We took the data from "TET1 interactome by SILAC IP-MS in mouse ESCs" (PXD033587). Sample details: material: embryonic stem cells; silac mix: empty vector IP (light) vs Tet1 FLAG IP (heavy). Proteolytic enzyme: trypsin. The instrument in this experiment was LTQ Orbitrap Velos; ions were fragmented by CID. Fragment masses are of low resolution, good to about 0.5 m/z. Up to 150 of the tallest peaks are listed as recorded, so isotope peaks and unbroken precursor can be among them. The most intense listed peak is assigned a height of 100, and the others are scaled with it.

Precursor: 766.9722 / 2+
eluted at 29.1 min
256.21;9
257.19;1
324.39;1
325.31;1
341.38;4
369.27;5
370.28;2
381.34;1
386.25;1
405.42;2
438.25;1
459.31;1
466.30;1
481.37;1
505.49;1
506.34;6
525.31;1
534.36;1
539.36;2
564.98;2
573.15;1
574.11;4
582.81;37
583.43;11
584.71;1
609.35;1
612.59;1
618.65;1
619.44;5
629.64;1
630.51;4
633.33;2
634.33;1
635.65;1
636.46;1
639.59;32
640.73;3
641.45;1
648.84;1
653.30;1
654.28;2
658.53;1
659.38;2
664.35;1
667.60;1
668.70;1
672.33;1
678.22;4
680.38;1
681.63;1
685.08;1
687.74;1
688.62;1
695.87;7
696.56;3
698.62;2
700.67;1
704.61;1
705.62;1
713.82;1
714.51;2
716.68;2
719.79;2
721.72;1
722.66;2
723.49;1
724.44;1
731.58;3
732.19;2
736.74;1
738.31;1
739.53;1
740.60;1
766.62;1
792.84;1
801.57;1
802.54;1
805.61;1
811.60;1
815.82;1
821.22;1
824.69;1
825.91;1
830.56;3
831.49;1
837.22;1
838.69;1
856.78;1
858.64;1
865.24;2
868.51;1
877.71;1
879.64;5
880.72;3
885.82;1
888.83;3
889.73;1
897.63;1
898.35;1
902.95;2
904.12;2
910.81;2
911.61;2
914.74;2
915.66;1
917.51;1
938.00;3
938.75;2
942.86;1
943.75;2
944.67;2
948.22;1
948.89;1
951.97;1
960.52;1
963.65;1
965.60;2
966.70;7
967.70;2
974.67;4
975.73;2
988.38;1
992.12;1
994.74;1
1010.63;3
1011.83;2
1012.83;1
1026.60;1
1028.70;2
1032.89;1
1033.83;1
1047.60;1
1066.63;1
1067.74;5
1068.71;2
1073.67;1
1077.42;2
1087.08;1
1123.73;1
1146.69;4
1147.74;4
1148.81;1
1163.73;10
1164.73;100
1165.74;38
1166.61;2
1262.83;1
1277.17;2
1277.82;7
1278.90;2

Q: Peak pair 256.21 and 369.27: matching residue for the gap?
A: A residue mass of 113.08, that of leucine or isoleucine (L/I), matches the observed gap of 113.06.

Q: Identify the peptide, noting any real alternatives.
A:
- AAILPTSIFLTNK(+8.01)K(+8.01): 98%

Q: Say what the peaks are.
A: 256.21 b3+ | 341.38 a4+ | 369.27 b4+ | 370.28 b4+ M+1 | 506.34 y4+ | 582.81 y10++ | 619.44 y5+ | 639.59 y11++ | 731.58 y13++ | 879.64 y7+ | 880.72 y7+ M+1 | 966.70 y8+ | 967.70 y8+ M+1 | 1010.63 b10-NH3+ | 1011.83 b10-NH3+ M+1 | 1067.74 y9+ | 1068.71 y9+ M+1 | 1146.69 y10-H2O+ | 1164.73 y10+ | 1165.74 y10+ M+1 | 1277.82 y11+ | 1278.90 y11+ M+1

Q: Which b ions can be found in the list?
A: b3 and b4.

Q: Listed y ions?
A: y4, y5, y7, y8, y9, y10, y11 and y13.

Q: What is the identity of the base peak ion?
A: It is y10+ at m/z 1164.73: the last 10 residues (PTSIFLTNKK), charge 1+.

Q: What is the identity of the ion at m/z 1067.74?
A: m/z 1067.74, ion y9+, the last 9 residues (TSIFLTNKK), charge 1+.